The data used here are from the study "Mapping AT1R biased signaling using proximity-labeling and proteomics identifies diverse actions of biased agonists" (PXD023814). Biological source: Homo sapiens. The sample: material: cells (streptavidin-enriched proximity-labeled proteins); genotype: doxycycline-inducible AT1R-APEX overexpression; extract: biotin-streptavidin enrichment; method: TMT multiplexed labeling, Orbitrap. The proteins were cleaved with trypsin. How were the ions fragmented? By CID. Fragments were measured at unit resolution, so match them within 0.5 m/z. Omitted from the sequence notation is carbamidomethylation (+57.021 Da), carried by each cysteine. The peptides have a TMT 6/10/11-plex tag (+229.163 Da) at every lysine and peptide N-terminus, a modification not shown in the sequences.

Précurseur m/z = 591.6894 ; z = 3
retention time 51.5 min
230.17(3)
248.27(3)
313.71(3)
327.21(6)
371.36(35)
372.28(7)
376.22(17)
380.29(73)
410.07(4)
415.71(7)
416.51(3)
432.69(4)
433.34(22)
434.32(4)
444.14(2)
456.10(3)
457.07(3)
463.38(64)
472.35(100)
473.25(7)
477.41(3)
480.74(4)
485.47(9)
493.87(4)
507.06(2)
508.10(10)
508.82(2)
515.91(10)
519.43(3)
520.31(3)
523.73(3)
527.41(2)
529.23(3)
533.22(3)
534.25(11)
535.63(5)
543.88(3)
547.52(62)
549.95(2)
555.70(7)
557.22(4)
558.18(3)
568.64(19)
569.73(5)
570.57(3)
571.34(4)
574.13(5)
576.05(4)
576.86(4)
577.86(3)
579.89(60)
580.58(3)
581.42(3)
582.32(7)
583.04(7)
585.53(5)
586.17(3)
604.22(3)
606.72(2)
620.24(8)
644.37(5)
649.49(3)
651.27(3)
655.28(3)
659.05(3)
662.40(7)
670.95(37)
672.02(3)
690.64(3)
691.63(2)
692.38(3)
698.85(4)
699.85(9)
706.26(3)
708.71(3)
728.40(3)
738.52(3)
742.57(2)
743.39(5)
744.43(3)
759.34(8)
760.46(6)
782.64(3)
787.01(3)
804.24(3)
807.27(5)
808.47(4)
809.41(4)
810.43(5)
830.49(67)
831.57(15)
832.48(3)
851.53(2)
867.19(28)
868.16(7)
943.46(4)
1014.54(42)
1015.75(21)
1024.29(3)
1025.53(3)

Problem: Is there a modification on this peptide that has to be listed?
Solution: The answer is no.

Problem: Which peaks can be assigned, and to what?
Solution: y1 at 376.22, y5²⁺ at 380.29, y2 at 433.34, y2 iso1 at 434.32, y7-H2O²⁺ at 463.38, y7²⁺ at 472.35, b8²⁺ at 508.10, y8²⁺ at 515.91, y3 at 534.25, b9-H2O²⁺ at 547.52, y4-H2O at 644.37, y4 at 662.40, b11²⁺ at 670.95, b12²⁺ at 699.85, b5 at 743.39, b5 iso1 at 744.43, y5 at 759.34, b6 at 830.49, b6 iso1 at 831.57, y7 at 943.46, b8 at 1014.54

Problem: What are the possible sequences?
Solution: LSLSLSPSPQTGK, probability 99%

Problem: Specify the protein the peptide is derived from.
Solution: Sperm-associated antigen 5 (SPAG5, Q96R06), residues 7 to 19.

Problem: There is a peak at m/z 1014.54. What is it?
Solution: m/z 1014.54 is b8: the first 8 residues (LSLSLSPS), charge 1+.